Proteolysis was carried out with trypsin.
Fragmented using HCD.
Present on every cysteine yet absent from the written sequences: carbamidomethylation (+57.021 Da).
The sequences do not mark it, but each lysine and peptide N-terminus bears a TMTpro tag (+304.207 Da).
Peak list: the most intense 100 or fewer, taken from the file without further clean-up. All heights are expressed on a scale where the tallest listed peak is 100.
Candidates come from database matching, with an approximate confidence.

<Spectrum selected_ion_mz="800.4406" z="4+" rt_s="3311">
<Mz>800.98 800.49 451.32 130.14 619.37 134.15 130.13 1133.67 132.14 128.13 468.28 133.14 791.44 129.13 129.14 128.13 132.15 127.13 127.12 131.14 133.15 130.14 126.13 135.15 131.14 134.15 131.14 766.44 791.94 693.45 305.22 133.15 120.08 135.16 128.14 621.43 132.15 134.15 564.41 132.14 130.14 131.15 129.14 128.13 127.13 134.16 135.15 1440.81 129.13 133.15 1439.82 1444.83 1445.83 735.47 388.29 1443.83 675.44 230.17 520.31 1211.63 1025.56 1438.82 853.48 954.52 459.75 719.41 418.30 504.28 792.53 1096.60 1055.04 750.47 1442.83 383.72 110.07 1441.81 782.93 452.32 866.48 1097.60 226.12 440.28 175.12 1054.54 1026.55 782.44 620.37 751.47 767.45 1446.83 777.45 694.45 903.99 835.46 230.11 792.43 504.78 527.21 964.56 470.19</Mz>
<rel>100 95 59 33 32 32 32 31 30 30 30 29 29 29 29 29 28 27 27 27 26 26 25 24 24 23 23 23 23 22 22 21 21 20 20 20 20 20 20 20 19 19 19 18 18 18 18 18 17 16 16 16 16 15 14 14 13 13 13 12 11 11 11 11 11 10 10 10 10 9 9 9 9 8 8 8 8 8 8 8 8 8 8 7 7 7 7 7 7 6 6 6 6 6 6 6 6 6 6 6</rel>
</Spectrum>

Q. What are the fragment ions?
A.
  451.32 y1+ +K
  564.41 y2+ +L
  621.43 y3+ +G
  750.47 y4+ +E
  418.30 b1+ +I
  719.41 b7++
  791.44 b9++ +GS
  903.99 b11++ +PQ
  1054.54 b14++ +EDG
  782.44 b9-H2O++
  782.93 b9-NH3++
  470.19 int(PQED)
  527.21 int(PQEDG)
  305.22 whole tag
  126.13 reporter ion
  127.12 reporter ion
  127.13 reporter ion
  127.13 reporter ion
  128.13 reporter ion
  128.13 reporter ion
  128.13 reporter ion
  128.14 reporter ion
  129.13 reporter ion
  129.13 reporter ion
  129.14 reporter ion
  129.14 reporter ion
  130.13 reporter ion
  130.14 reporter ion
  130.14 reporter ion
  130.14 reporter ion
  131.14 reporter ion
  131.14 reporter ion
  131.14 reporter ion
  131.15 reporter ion
  132.14 reporter ion
  132.14 reporter ion
  132.15 reporter ion
  132.15 reporter ion
  133.14 reporter ion
  133.15 reporter ion
  133.15 reporter ion
  133.15 reporter ion
  134.15 reporter ion
  134.15 reporter ion
  134.15 reporter ion
  134.16 reporter ion
  135.15 reporter ion
  135.15 reporter ion
  135.16 reporter ion
  452.32 y1+ isotope
  751.47 y4+ isotope
  791.94 b9++ isotope
  1055.04 b14++ isotope

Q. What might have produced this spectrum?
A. IKNENTEGSPQEDGVELEGLK
ID confidence: 99%

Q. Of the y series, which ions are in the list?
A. y1, y2, y3 and y4.

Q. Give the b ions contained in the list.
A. b1, b7, b9, b11 and b14.

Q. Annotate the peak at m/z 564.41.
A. Identity of m/z 564.41: y2+ - the last 2 residues (LK), charge 1+.